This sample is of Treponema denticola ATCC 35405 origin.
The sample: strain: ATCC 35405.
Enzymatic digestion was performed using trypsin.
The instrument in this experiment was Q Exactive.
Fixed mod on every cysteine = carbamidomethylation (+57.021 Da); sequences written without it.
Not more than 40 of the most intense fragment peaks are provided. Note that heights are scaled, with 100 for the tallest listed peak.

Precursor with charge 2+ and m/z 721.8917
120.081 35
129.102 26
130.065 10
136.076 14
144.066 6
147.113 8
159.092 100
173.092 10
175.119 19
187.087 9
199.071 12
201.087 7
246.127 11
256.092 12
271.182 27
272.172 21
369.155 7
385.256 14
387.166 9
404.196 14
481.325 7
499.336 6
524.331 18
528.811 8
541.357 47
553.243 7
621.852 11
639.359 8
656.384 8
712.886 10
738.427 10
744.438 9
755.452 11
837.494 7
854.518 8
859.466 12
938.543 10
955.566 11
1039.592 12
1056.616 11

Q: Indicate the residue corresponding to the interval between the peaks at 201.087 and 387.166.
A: The interval measures 186.079 and matches tryptophan (W), residue mass 186.079.

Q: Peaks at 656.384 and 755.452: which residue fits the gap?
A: Gap of 99.068 observed, consistent with residue mass 99.068 for valine (V).

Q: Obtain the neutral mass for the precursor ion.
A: 1441.769 Da, where the mass equals 2 times (m/z − 1.00728).

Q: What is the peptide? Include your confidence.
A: EAWTTVVDLRPR, 0.99

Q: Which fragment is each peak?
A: y1 +R (175.119); y2 +P (272.172); y4 +LR (541.357); y5 +D (656.384); y6 +V (755.452); y7 +V (854.518); y8 +T (955.566); y9 +T (1056.616); y9++ (528.811); y10++ +W (621.852); b2 +EA (201.087); b3 +W (387.166); y4-NH3 (524.331); y5-NH3 (639.359); y6-NH3 (738.427); y7-NH3 (837.494); y8-NH3 (938.543); y9-NH3 (1039.592); b3-H2O (369.155); a2 (173.092); precursor-H2O++ (712.886); imm(W) (159.092)

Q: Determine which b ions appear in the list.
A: b2 and b3.

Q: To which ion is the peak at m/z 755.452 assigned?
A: The peak at m/z 755.452 is assigned to y6, which represents the last 6 residues (VDLRPR), charge 1+.